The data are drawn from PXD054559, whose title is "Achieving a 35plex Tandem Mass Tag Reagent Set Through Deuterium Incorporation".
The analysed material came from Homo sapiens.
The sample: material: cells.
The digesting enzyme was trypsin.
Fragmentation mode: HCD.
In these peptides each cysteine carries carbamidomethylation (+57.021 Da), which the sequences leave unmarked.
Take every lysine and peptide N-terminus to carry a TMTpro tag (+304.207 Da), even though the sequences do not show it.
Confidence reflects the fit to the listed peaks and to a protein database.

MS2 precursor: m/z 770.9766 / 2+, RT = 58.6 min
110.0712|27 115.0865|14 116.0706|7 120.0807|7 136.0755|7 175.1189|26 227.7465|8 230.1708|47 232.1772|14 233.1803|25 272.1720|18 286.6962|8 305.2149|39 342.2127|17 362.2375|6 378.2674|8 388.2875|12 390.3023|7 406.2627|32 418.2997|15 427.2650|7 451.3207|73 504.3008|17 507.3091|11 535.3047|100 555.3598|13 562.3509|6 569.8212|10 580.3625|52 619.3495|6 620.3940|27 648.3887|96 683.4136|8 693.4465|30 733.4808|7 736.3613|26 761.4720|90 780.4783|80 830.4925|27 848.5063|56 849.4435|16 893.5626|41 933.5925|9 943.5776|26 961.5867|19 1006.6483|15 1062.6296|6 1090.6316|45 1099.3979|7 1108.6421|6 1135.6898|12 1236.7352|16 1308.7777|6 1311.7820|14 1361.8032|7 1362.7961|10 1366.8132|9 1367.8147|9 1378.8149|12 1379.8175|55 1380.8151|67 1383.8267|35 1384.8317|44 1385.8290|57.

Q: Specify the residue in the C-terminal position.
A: Lysine (K).

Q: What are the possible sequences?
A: TEILSLEK
ID confidence: confident, 99%

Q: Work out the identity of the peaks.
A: 305.2149 (intact tag); 378.2674 (a1); 406.2627 (b1); 451.3207 (y1); 507.3091 (a2); 535.3047 (b2); 562.3509 (y2-H2O); 580.3625 (y2); 620.3940 (a3); 648.3887 (b3); 693.4465 (y3); 733.4808 (a4); 761.4720 (b4); 780.4783 (y4); 830.4925 (b5-H2O); 848.5063 (b5); 893.5626 (y5); 933.5925 (a6); 943.5776 (b6-H2O); 961.5867 (b6); 1006.6483 (y6); 1062.6296 (a7); 1090.6316 (b7); 1135.6898 (y7)

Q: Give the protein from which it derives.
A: NIF3-like protein 1 (NIF3L1, Q9GZT8), residues 235 to 242.